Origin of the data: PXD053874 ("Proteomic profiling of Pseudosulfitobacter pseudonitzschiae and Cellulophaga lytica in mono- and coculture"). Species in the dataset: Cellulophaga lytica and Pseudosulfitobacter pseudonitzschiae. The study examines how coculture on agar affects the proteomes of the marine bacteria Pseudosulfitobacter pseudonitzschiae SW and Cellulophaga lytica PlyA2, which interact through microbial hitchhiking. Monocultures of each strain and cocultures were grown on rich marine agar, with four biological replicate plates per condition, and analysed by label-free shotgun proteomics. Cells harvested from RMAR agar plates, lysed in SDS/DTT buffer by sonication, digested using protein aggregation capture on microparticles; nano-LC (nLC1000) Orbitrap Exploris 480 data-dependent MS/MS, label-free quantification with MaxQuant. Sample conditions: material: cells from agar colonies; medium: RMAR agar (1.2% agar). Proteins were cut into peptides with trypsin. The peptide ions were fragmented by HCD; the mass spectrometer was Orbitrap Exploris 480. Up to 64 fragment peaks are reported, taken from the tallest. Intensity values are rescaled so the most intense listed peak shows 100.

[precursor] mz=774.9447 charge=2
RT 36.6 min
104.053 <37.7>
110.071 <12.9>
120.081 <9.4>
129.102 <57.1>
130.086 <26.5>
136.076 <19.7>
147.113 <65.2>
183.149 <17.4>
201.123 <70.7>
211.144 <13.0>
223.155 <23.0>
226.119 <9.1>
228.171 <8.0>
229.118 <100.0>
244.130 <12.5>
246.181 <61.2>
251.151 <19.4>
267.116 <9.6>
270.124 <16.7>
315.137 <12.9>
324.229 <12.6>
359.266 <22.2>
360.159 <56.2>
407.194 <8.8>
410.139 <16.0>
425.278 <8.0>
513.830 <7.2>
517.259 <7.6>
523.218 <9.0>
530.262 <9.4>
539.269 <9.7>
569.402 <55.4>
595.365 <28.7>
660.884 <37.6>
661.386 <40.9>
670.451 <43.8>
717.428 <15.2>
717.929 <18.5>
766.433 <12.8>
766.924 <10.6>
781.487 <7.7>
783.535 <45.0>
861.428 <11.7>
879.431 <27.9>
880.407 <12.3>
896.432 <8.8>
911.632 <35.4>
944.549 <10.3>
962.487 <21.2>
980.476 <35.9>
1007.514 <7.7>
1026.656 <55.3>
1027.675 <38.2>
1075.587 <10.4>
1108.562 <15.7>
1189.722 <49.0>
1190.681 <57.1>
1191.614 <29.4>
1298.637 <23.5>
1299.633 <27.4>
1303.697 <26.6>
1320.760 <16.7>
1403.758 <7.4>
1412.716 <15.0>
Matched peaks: y1+ 147.113, y2+ 246.181, y3+ 359.266, y5+ 569.402, y6+ 670.451, y7+ 783.535, y8+ 911.632, y9+ 1026.656, y9++ 513.830, y10+ 1189.722, y10++ 595.365, y11+ 1320.760, y11++ 660.884, y12++ 717.428, b2+ 229.118, b3+ 360.159, b4+ 523.218, b7+ 879.431, b8+ 980.476, b9++ 539.269, b11+ 1303.697, y1-H2O+ 129.102, y1-NH3+ 130.086, y2-H2O+ 228.171, b9-H2O++ 530.262, a2+ 201.123, parent-NH3++ 766.433, PL-CO internal 183.149, PL internal 211.144, DK internal 244.130, PLL internal 324.229, YDK internal 407.194, MYD internal 410.139, ITPL internal 425.278, imm. M 104.053, imm. Y 136.076, y11++ 13C 661.386, y12++ 13C 717.929
Proposed peptide: DLMYDKITPLLVK
Estimated probability: 0.99
Lower-ranked matches: nothing close
Modified residues: none | Calculated mass: 1547.8633 Da | Mass error: +7.4 ppm | Intensity explained: 73% | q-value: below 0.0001 | Observed mass: 1547.875 Da